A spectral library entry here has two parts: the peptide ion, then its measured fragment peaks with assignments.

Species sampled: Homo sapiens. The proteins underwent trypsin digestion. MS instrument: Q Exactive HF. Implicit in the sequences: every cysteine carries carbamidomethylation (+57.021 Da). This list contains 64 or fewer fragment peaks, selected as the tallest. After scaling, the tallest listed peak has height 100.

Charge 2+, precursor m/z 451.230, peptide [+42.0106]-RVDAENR
```
102.056 -> 6 Imm-E
103.080 -> 4
110.072 -> 5
111.988 -> 3
112.076 -> 13
112.087 -> 14 Imm-R-NH3
116.071 -> 4
129.103 -> 53
130.087 -> 16
136.076 -> 4
139.123 -> 3
143.082 -> 4
147.113 -> 14
156.140 -> 5
158.093 -> 15 y_1-NH3
167.118 -> 18
171.077 -> 5
175.119 -> 100 y_1
185.165 -> 17
188.104 -> 6
209.296 -> 4
213.171 -> 5
216.098 -> 7
235.155 -> 3
249.160 -> 20
277.156 -> 7
284.174 -> 5
289.163 -> 36 y_2
310.138 -> 4
313.331 -> 3
321.155 -> 13
322.186 -> 3
327.202 -> 5
338.184 -> 4
343.204 -> 14
345.224 -> 4
354.163 -> 4
356.486 -> 3
411.178 -> 3
413.214 -> 16 b_3
416.230 -> 7
419.686 -> 4
421.704 -> 5
433.709 -> 17
434.242 -> 5
442.220 -> 4 p-H2O 2+
442.715 -> 13 p-NH3 2+
460.247 -> 6
473.307 -> 17
484.251 -> 4 b_4
489.241 -> 26 y_4
496.219 -> 4
585.302 -> 6 a_5
604.269 -> 29 y_5
613.296 -> 17 b_5
667.780 -> 4
687.445 -> 5
688.325 -> 15
699.344 -> 4 a_6
703.331 -> 7 y_6
727.337 -> 4 b_6
867.940 -> 4
```
Reliability: 0.85